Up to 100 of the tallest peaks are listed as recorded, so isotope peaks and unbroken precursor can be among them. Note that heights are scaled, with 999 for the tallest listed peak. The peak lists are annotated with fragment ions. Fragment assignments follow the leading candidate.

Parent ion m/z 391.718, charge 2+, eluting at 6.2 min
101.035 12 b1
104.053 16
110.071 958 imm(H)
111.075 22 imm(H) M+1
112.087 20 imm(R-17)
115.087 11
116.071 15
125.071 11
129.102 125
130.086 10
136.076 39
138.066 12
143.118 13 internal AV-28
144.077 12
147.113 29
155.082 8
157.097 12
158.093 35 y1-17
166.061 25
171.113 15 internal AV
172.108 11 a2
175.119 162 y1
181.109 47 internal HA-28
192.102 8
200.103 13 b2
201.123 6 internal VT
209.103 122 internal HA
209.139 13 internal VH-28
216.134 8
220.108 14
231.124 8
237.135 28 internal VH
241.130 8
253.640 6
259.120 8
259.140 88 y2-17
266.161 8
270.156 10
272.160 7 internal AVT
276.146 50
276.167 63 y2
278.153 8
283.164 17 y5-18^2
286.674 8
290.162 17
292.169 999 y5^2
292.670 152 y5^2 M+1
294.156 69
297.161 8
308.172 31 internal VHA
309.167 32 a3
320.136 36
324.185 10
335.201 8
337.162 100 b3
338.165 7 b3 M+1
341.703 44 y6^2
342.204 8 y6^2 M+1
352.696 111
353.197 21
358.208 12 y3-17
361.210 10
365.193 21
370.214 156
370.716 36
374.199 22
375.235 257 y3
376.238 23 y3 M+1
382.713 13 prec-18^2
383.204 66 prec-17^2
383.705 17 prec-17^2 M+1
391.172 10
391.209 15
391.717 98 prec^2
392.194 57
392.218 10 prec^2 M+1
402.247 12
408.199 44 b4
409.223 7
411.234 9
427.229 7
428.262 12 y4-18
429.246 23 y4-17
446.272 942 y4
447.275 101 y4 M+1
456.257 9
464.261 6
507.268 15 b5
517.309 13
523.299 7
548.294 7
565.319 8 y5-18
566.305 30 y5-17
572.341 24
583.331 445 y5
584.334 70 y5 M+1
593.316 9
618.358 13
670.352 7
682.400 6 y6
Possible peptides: {"[+43.0058]-GVHAVTR": 0.90}
Mods: carbamylation on the N-terminus
Formula: C32H55N13O10
Theoretical neutral mass: 781.4195 Da
Bond coverage: 6 of 6
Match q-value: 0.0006
Neutral mass: 781.421 Da
Residues the ladder does not order: none

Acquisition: The proteins underwent trypsin digestion. Fragmentation was done with HCD.